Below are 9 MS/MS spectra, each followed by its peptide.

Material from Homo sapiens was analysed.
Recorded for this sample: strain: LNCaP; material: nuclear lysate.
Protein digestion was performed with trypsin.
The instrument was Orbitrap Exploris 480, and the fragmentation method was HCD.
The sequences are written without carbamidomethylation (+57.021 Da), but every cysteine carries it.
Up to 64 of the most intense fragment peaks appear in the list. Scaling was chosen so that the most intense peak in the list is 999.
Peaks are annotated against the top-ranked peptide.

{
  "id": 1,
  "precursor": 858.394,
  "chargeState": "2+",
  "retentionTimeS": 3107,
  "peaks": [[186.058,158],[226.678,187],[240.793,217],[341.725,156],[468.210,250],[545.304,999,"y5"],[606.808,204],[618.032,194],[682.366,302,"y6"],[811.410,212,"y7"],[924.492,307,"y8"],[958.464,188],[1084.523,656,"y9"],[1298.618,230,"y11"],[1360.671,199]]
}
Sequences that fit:
- LSGCDVCLEHPSVSR - highly likely
Chemical formula: C69H114N22O25S2
Explained intensity: 61%

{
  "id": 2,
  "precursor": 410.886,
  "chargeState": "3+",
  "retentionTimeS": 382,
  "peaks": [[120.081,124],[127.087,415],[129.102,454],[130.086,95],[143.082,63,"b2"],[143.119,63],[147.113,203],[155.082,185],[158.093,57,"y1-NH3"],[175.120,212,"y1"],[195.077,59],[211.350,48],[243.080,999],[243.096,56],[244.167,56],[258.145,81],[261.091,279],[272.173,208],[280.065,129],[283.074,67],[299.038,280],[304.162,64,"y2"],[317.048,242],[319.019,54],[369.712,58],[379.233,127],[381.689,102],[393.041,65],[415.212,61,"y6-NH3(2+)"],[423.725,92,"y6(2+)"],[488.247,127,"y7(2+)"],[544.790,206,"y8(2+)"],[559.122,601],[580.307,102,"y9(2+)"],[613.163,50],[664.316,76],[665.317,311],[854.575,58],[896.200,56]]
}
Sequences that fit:
- AALEKEREER - highly likely
Chemical formula: C50H87N17O19
Explained intensity: 15%

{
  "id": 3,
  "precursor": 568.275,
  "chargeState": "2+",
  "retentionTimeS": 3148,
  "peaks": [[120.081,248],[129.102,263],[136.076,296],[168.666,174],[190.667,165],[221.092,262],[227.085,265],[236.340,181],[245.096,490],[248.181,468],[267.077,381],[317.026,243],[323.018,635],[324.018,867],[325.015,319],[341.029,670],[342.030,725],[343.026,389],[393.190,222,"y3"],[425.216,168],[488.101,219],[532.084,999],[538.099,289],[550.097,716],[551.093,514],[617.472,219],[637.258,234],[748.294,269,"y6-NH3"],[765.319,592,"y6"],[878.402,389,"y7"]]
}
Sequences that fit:
- KELNEEM(+15.99)AR - highly likely
Chemical formula: C45H78N14O18S
Explained intensity: 12%

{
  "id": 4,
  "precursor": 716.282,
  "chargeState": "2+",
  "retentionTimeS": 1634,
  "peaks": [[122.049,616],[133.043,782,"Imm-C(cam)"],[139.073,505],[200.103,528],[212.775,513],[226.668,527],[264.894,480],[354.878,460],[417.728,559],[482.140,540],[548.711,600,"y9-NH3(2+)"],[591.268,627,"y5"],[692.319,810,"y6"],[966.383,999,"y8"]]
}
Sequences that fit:
- TGCFCNTGACQR - highly likely
Chemical formula: C54H86N20O20S3
Explained intensity: 45%

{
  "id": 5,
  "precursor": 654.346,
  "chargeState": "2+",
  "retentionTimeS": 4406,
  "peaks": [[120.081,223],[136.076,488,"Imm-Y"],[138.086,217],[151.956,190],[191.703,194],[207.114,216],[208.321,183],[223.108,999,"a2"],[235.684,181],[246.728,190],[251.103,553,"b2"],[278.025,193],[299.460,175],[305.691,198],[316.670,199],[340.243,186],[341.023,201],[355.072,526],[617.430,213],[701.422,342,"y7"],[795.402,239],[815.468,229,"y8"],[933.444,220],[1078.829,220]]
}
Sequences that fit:
- SYLENPLTAATK - highly likely
Chemical formula: C58H94N14O20
Explained intensity: 39%

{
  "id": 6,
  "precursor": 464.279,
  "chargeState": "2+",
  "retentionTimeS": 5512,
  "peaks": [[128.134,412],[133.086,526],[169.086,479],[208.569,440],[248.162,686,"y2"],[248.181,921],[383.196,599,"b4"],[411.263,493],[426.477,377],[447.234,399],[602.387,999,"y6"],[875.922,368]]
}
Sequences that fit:
- (-17.03)-QTIGALLTK - highly likely
Chemical formula: C42H74N10O13
Explained intensity: 34%

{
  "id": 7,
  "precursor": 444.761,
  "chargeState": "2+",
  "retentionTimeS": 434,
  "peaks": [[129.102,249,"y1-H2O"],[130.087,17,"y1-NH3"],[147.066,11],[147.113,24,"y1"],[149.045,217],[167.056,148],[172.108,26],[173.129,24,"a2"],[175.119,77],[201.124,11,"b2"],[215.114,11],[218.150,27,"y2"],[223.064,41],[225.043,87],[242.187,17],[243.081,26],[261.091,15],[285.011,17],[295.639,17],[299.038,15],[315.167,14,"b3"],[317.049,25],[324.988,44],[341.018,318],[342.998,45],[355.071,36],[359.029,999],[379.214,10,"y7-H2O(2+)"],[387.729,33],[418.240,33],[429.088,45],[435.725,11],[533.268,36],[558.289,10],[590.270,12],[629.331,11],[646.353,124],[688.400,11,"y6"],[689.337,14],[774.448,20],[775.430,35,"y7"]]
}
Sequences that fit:
- ISNLKDAK - highly likely
Chemical formula: C38H69N11O13
Explained intensity: 14%

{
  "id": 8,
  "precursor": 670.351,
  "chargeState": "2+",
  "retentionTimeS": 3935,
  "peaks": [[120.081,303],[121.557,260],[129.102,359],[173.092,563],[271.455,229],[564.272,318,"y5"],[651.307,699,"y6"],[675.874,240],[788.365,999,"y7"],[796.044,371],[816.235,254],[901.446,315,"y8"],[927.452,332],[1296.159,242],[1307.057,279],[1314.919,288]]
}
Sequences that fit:
- (-17.03)-QLTLLHSSTNSR - highly likely
Chemical formula: C56H94N18O20
Explained intensity: 39%

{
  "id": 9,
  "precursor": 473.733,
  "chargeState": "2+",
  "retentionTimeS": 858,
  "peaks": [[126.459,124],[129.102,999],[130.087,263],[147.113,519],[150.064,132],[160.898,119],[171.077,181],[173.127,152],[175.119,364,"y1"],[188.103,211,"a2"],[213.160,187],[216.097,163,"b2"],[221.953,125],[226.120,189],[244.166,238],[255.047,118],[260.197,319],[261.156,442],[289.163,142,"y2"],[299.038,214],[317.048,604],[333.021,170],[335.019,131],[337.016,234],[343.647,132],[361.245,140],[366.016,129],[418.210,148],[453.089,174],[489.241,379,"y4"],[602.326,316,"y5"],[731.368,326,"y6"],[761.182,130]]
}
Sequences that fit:
- NTELAENR - almost certain
Chemical formula: C37H63N13O16
Explained intensity: 23%